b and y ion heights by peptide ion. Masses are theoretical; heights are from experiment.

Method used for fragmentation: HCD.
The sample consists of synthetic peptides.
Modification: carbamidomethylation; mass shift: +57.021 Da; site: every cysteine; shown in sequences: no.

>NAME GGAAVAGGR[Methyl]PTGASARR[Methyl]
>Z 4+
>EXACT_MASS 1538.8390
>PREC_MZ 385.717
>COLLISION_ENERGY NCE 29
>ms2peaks
peak_mz:115.050 y:50 assignment:b_2
peak_mz:186.087 y:200 assignment:b_3
peak_mz:189.135 y:100 assignment:y_1
peak_mz:257.124 y:90 assignment:b_4
peak_mz:352.872 y:20 assignment:y_10³⁺
peak_mz:356.193 y:20 assignment:b_5
peak_mz:371.879 y:250 assignment:y_11³⁺
peak_mz:395.558 y:999 assignment:y_12³⁺
peak_mz:415.236 y:100 assignment:y_8²⁺
peak_mz:428.581 y:709 assignment:y_13³⁺
peak_mz:452.260 y:380 assignment:y_14³⁺
peak_mz:475.939 y:40 assignment:y_15³⁺
peak_mz:528.805 y:10 assignment:y_10²⁺
peak_mz:557.315 y:170 assignment:y_11²⁺
peak_mz:592.834 y:410 assignment:y_12²⁺
peak_mz:642.368 y:30 assignment:y_13²⁺

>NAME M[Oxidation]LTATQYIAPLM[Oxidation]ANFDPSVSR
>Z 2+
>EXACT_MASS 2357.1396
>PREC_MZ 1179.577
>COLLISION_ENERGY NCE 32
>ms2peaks
peak_mz:175.119 y:40 assignment:y_1
peak_mz:261.127 y:210 assignment:b_2
peak_mz:262.151 y:60 assignment:y_2
peak_mz:361.219 y:20 assignment:y_3
peak_mz:362.174 y:90 assignment:b_3
peak_mz:433.212 y:60 assignment:b_4
peak_mz:448.251 y:20 assignment:y_4
peak_mz:534.259 y:50 assignment:b_5
peak_mz:545.304 y:999 assignment:y_5
peak_mz:660.331 y:80 assignment:y_6
peak_mz:662.318 y:60 assignment:b_6
peak_mz:675.330 y:20 assignment:y_12²⁺
peak_mz:710.848 y:20 assignment:y_13²⁺
peak_mz:825.381 y:80 assignment:b_7
peak_mz:921.442 y:70 assignment:y_8
peak_mz:938.465 y:30 assignment:b_8
peak_mz:992.480 y:80 assignment:y_9
peak_mz:1009.502 y:10 assignment:b_9
peak_mz:1139.515 y:30 assignment:y_10
peak_mz:1252.599 y:10 assignment:y_11
peak_mz:1349.652 y:340 assignment:y_12
peak_mz:1420.689 y:230 assignment:y_13
peak_mz:1533.773 y:80 assignment:y_14
peak_mz:1696.836 y:50 assignment:y_15
peak_mz:1698.823 y:20 assignment:b_15
peak_mz:1824.895 y:20 assignment:y_16

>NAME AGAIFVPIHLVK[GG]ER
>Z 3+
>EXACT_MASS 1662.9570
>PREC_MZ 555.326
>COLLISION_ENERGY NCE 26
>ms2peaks
peak_mz:129.066 y:50 assignment:b_2
peak_mz:200.103 y:200 assignment:b_3
peak_mz:313.187 y:100 assignment:b_4
peak_mz:448.259 y:80 assignment:y_6²⁺
peak_mz:460.255 y:30 assignment:b_5
peak_mz:546.299 y:20 assignment:y_3
peak_mz:553.327 y:819 assignment:y_8²⁺
peak_mz:559.324 y:20 assignment:b_6
peak_mz:602.862 y:360 assignment:y_9²⁺
peak_mz:645.368 y:30 assignment:y_4
peak_mz:676.396 y:999 assignment:y_10²⁺
peak_mz:732.938 y:210 assignment:y_11²⁺
peak_mz:758.452 y:40 assignment:y_5
peak_mz:768.456 y:50 assignment:y_12²⁺
peak_mz:796.967 y:60 assignment:y_13²⁺
peak_mz:895.511 y:30 assignment:y_6
peak_mz:1105.648 y:60 assignment:y_8

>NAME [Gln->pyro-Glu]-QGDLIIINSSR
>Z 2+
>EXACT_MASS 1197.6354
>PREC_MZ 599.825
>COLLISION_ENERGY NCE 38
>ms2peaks
peak_mz:169.061 y:10 assignment:b_2
peak_mz:175.119 y:100 assignment:y_1
peak_mz:262.151 y:40 assignment:y_2
peak_mz:284.088 y:120 assignment:b_3
peak_mz:349.183 y:60 assignment:y_3
peak_mz:397.172 y:340 assignment:b_4
peak_mz:463.226 y:270 assignment:y_4
peak_mz:510.256 y:80 assignment:b_5
peak_mz:576.310 y:599 assignment:y_5
peak_mz:689.394 y:999 assignment:y_6
peak_mz:802.478 y:170 assignment:y_7

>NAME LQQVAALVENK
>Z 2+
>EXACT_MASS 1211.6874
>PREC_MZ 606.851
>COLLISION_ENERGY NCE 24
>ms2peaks
peak_mz:147.113 y:250 assignment:y_1
peak_mz:242.150 y:833 assignment:b_2
peak_mz:370.208 y:333 assignment:b_3
peak_mz:390.198 y:83 assignment:y_3
peak_mz:469.277 y:166 assignment:b_4
peak_mz:489.267 y:166 assignment:y_4
peak_mz:602.351 y:166 assignment:y_5
peak_mz:673.388 y:250 assignment:y_6
peak_mz:744.425 y:500 assignment:y_7
peak_mz:843.493 y:416 assignment:y_8
peak_mz:971.552 y:999 assignment:y_9

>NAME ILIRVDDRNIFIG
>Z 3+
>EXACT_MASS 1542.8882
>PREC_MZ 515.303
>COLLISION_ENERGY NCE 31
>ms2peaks
peak_mz:189.123 y:80 assignment:y_2
peak_mz:227.175 y:20 assignment:b_2
peak_mz:548.317 y:140 assignment:b_9²⁺
peak_mz:604.859 y:559 assignment:b_10²⁺
peak_mz:659.367 y:210 assignment:y_11²⁺
peak_mz:678.393 y:999 assignment:b_11²⁺
peak_mz:710.456 y:40 assignment:b_6
peak_mz:715.909 y:130 assignment:y_12²⁺
peak_mz:734.935 y:60 assignment:b_12²⁺
peak_mz:825.483 y:20 assignment:b_7

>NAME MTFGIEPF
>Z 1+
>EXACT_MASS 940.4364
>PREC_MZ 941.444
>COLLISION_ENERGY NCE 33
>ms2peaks
peak_mz:166.086 y:549 assignment:y_1
peak_mz:233.095 y:200 assignment:b_2
peak_mz:263.139 y:999 assignment:y_2
peak_mz:380.164 y:100 assignment:b_3
peak_mz:392.182 y:90 assignment:y_3
peak_mz:437.185 y:659 assignment:b_4
peak_mz:550.269 y:80 assignment:b_5
peak_mz:679.312 y:80 assignment:b_6

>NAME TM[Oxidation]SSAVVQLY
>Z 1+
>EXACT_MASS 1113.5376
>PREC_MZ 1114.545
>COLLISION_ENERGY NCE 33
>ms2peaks
peak_mz:182.081 y:160 assignment:y_1
peak_mz:249.090 y:533 assignment:b_2
peak_mz:295.165 y:67 assignment:y_2
peak_mz:336.122 y:453 assignment:b_3
peak_mz:423.154 y:146 assignment:b_4
peak_mz:423.224 y:93 assignment:y_3
peak_mz:494.192 y:666 assignment:b_5
peak_mz:593.260 y:999 assignment:b_6
peak_mz:692.328 y:386 assignment:b_7
peak_mz:820.387 y:200 assignment:b_8
peak_mz:933.471 y:133 assignment:b_9

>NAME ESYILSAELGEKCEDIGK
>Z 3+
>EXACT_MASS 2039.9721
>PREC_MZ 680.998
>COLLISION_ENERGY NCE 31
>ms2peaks
peak_mz:147.113 y:210 assignment:y_1
peak_mz:159.113 y:20 assignment:y_3²⁺
peak_mz:204.134 y:410 assignment:y_2
peak_mz:217.082 y:100 assignment:b_2
peak_mz:317.218 y:330 assignment:y_3
peak_mz:380.145 y:150 assignment:b_3
peak_mz:432.245 y:60 assignment:y_4
peak_mz:493.229 y:30 assignment:b_4
peak_mz:518.242 y:30 assignment:y_9²⁺
peak_mz:561.288 y:70 assignment:y_5
peak_mz:574.784 y:190 assignment:y_10²⁺
peak_mz:639.306 y:100 assignment:y_11²⁺
peak_mz:674.824 y:210 assignment:y_12²⁺
peak_mz:718.340 y:959 assignment:y_13²⁺
peak_mz:721.319 y:110 assignment:y_6
peak_mz:774.882 y:999 assignment:y_14²⁺
peak_mz:831.424 y:260 assignment:y_15²⁺
peak_mz:849.413 y:180 assignment:y_7
peak_mz:912.956 y:50 assignment:y_16²⁺
peak_mz:978.456 y:90 assignment:y_8
peak_mz:1035.478 y:350 assignment:y_9
peak_mz:1148.562 y:160 assignment:y_10
peak_mz:1277.604 y:60 assignment:y_11
peak_mz:1435.673 y:30 assignment:y_13